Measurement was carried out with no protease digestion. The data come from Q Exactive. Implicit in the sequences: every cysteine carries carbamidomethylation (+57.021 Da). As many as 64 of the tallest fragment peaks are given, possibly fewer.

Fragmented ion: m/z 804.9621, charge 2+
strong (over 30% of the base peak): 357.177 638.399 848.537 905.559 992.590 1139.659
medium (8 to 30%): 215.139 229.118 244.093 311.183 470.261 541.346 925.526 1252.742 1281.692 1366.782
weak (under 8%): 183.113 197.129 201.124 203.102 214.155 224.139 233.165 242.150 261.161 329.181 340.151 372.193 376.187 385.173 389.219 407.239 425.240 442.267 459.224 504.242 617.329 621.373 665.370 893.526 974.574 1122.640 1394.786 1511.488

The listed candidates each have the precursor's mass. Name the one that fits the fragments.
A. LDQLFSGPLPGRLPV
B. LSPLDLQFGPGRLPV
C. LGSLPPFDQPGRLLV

The answer is A, LDQLFSGPLPGRLPV. Totals of matched b and y ions: 14 for A, 6 for B and 0 for C.

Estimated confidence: 0.99
Fragment annotation: y(2)-H2O 197.129, a(2) 201.124, internal QL-CO 214.155, y(2) 215.139, b(2) 229.118, internal LF-CO 233.165, internal QL 242.150, internal DQ 244.093, internal LF 261.161, internal PGR 311.183, a(3) 329.181, b(3)-NH3 340.151, b(3) 357.177, internal QLF 389.219, a(4) 442.267, b(4) 470.261, internal DQLF 504.242, y(5) 541.346, b(5) 617.329, y(6)-NH3 621.373, y(6) 638.399, y(8) 848.537, y(9) 905.559, y(10)-H2O 974.574, y(10) 992.590, y(11)-NH3 1122.640, y(11) 1139.659, y(12) 1252.742, b(12) 1281.692, a(13) 1366.782, b(13) 1394.786